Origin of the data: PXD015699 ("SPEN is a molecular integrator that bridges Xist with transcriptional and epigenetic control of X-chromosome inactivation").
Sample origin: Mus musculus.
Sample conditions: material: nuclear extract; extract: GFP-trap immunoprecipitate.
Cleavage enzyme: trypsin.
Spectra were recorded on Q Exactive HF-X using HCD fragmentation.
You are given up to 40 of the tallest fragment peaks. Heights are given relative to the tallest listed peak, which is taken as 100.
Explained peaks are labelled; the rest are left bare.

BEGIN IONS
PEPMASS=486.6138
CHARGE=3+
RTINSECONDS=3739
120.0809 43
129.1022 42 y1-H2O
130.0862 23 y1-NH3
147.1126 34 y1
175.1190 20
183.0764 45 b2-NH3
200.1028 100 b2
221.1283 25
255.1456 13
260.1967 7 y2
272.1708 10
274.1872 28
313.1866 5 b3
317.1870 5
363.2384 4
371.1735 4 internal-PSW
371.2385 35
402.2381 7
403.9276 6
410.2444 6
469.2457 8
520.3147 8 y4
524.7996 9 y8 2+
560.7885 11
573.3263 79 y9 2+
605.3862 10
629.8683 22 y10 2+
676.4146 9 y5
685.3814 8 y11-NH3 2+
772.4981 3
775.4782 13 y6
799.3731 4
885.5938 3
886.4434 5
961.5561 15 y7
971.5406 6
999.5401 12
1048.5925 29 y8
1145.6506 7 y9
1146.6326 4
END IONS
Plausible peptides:
  AQLPSWVRPYLK | 99%
Elemental formula: C70H108N18O16
Explained intensity: 63%
Bond coverage: 9 of 11
Source protein: Regulator of telomere elongation helicase 1 (Rtel1, Q0VGM9)
Location: 722-733